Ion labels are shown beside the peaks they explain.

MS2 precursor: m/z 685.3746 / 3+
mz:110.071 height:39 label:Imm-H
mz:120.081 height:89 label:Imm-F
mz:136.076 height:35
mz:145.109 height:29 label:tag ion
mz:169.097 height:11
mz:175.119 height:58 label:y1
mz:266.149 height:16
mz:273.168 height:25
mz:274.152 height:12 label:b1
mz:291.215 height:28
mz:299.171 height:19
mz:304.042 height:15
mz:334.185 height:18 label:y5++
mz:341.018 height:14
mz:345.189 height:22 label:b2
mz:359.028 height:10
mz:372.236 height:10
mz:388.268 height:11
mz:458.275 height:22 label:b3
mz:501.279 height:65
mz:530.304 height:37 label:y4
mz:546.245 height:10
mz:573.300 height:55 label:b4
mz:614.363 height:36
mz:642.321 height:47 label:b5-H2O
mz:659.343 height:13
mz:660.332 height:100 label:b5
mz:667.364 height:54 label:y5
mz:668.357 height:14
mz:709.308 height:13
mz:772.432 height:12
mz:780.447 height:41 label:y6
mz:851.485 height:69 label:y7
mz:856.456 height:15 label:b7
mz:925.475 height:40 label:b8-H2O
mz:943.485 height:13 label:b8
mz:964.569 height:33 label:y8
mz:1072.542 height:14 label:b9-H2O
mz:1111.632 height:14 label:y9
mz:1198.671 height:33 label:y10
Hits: {"[iTRAQ4plex]-EAIDSPVSFLALHNQIR": 0.99}
Modified residues: an iTRAQ 4-plex tag on the N-terminus | Share of listed intensity explained: 71% | Cleavages seen: 13 of 16 | Protein match: Regulator of nonsense transcripts 1 (Upf1, Q9EPU0) | Organism: Mus musculus | Precursor neutral mass: 2053.102 Da

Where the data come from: Sample organism: Mus musculus. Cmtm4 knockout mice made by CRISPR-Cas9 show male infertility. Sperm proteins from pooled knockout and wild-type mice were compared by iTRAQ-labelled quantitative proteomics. Sample conditions: material: sperm; itraq mix: Cmtm4 knockout and wild type. Digestion enzyme: trypsin. The instrument was Q Exactive.